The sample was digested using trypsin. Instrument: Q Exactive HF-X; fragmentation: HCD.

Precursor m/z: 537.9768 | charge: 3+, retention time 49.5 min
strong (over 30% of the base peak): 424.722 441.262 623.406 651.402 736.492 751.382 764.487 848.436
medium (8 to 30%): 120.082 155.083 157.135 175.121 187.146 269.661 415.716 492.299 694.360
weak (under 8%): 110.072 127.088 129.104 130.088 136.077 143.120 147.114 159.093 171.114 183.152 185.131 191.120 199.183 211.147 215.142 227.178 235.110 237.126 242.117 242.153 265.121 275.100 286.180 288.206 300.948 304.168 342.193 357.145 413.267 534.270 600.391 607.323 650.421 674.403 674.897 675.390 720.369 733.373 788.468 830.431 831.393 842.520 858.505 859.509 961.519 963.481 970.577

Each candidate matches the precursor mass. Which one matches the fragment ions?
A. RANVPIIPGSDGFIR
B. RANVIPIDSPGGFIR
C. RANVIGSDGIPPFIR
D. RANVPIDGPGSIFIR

Best fit: A
A count of matched b and y ions gives 15 for A, 10 for B, 4 for C and 7 for D.

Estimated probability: 99%
Peak labels: 175.121 = y_1; 288.206 = y_2; 492.299 = y_4; 607.323 = y_5; 304.168 = y_5^2+; 694.360 = y_6; 751.382 = y_7; 848.436 = y_8; 424.722 = y_8^2+; 961.519 = y_9; 342.193 = b_3; 441.262 = b_4; 269.661 = b_5^2+; 651.402 = b_6; 764.487 = b_7; 733.373 = y_7-H2O; 830.431 = y_8-H2O; 415.716 = y_8-H2O^2+; 413.267 = a_4; 623.406 = a_6; 736.492 = a_7; 127.088 = int. PG-CO; 155.083 = int. PG; 183.152 = int. PI-CO; 199.183 = int. II-CO; 211.147 = int. PI; 227.178 = int. II; 242.117 = int. PGS; 357.145 = int. PGSD; 120.082 = Imm-F